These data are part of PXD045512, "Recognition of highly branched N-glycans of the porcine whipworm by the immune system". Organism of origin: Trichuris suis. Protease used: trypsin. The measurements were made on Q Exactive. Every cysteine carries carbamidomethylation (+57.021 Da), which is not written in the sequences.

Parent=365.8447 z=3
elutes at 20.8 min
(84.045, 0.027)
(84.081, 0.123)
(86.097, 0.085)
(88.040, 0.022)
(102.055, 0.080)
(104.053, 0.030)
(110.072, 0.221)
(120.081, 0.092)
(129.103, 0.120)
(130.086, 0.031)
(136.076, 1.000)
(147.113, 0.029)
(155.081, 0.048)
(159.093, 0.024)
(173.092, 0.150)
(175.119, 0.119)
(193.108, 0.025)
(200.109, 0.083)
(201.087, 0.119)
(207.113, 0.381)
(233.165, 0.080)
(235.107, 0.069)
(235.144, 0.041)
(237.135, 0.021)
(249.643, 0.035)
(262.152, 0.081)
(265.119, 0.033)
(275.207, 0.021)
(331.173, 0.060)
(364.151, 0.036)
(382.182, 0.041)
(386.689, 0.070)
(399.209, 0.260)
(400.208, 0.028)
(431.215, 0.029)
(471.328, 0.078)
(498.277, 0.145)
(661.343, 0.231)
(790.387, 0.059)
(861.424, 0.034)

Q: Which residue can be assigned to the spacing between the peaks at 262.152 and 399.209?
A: The peaks are 137.057 apart, matching histidine (H) with residue mass 137.059.

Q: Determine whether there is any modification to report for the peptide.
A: None to report.

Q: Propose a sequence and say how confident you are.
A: AYAEYVHSR, 0.99

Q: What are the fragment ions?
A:
136.08  immonium Y
207.11  a2
399.21  y3
661.34  y5
110.07  immonium H
173.09  internal AE-CO
498.28  y4
175.12  y1
201.09  internal AE
200.11  y3^2
262.15  y2
102.06  immonium E
386.69  y6-H2O^2
235.11  b2
331.17  y5^2
790.39  y6
382.18  y3-NH3
364.15  internal YAE
249.64  y4^2
861.42  y7
431.22  y7^2
84.05  immonium E-H2O
237.14  internal VH

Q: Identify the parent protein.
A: ShKT domain-containing protein (M513_11948, A0A085LQD3), residues 1574 to 1582.

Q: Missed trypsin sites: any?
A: No, none.

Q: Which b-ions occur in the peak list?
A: b2.

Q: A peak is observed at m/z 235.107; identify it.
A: The ion observed at m/z 235.107 is b2. It represents the first 2 residues (AY), charge 1+.